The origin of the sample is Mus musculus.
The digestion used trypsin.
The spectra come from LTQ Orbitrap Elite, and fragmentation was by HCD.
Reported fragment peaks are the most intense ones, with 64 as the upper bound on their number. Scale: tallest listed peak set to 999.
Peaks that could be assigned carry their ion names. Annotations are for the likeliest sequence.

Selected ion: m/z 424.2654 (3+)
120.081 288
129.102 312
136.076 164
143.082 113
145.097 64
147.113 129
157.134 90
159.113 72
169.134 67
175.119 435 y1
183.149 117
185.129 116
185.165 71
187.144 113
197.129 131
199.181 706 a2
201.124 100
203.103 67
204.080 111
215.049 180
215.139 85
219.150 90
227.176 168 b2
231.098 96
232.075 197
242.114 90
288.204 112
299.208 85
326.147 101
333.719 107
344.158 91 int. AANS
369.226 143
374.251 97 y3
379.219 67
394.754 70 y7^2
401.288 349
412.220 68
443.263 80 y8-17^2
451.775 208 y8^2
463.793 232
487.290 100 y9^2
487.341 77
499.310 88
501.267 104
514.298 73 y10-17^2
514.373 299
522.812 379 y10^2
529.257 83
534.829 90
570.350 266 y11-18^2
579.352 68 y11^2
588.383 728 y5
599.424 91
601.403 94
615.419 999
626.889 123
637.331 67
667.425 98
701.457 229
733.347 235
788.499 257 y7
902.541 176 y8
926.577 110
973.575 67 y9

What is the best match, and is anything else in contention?
IIAANSITLAKR [99%]

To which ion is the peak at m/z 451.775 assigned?
Ion y8^2 is the peak at m/z 451.775: the last 8 residues (NSITLAKR), charge 2+.

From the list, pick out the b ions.
b2.

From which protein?
Inositol monophosphatase 1 (Impa1, O55023), residues 250 to 261.

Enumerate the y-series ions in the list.
y1, y3, y5, y7, y8, y9, y10 and y11.